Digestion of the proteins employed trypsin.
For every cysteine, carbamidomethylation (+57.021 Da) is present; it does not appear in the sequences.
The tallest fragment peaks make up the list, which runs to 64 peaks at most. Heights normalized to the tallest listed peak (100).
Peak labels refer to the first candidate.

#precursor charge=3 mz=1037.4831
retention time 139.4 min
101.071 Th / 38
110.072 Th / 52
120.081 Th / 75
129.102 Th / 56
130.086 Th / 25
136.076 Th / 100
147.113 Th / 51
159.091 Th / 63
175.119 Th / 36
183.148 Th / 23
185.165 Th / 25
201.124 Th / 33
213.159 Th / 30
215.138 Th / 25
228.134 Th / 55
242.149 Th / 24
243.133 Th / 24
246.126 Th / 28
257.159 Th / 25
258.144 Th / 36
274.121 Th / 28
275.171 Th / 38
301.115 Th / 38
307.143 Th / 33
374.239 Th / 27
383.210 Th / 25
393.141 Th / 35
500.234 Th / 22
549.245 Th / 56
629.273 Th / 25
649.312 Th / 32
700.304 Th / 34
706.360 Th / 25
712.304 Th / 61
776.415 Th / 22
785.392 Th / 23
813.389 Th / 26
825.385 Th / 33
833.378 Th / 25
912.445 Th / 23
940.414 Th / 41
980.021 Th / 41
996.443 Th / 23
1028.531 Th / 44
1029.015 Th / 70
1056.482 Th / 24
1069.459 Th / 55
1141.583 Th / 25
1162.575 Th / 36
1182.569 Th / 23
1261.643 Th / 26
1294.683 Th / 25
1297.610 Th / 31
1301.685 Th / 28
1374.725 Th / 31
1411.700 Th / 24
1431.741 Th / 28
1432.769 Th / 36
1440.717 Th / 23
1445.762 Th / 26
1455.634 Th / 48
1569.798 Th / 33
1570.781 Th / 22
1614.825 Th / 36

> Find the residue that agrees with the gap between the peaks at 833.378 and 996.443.
A residue mass of 163.063, that of tyrosine (Y), matches the observed gap of 163.065.

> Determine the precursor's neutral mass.
3109.427 Da, which is the difference m/z − 1.00728 multiplied by 3.

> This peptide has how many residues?
26 residues in total.

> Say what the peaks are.
147.11 = y1 +K | 307.14 = y2 +C | 549.25 = y4 +NQ | 712.30 = y5 +Y | 825.39 = y6 +I | 940.41 = y7 +D | 1069.46 = y8 +E | 1455.63 = y12 | 243.13 = b2 +LE | 500.23 = b4 +QE | 833.38 = b7 +FGE | 996.44 = b8 +Y | 129.10 = y1-H2O | 130.09 = y1-NH3 | 1297.61 = y22-NH3²⁺ | 215.14 = a2 | 301.12 = int(QGD) | 101.07 = Q immonium | 120.08 = F immonium | 136.08 = Y immonium

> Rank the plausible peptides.
LEQEFGEYFTAIVQGDTLEDIYNQCK
Certainty: confident, 99%